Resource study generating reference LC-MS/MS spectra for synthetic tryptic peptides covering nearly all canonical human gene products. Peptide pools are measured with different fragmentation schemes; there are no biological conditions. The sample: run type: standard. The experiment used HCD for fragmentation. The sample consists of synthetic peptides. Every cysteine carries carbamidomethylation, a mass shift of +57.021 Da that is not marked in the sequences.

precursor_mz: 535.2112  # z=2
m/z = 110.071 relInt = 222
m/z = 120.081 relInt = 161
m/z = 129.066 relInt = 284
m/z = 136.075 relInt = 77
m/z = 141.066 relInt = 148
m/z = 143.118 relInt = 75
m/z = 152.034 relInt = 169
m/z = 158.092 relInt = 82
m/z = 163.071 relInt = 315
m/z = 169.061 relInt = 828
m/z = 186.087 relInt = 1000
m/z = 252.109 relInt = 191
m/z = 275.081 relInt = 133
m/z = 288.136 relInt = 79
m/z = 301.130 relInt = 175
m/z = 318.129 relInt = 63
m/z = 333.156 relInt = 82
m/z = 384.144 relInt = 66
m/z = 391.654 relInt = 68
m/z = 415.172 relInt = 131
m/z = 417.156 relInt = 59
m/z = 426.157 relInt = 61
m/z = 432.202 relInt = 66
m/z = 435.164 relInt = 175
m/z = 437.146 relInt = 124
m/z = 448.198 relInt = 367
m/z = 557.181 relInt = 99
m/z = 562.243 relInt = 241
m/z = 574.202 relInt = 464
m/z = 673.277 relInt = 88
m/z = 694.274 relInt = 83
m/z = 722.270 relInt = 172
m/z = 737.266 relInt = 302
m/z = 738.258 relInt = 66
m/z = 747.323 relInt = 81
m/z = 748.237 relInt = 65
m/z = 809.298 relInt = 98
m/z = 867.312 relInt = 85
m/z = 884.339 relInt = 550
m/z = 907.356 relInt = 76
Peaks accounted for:
b2	186.087
b2-NH3	169.061
y7	884.339
y5	574.202
internal FYH	448.198
y2	163.071
y6	737.266
internal FYHN	562.243
immonium H	110.071
internal HN	252.109
internal YH	301.130
immonium F	120.081
internal NC	275.081
internal YHN	415.172
y4	437.146
y5-NH3	557.181
y7-NH3	867.312
a2	158.092
b3	333.156
b6	747.323
immonium Y	136.075
b7	907.356
Best hit: GQFYHNCSG
Posterior probability: 0.99
PTMs: only the fixed ones | Molecular formula: C45H60N14O15S | Theoretical neutral mass: 1068.4083 Da | Error: -0.4 ppm | Backbone bonds with an ion: 6 of 8 | Measured neutral mass: 1068.408 Da | Residues the ladder does not order: G1-Q2, S8-G9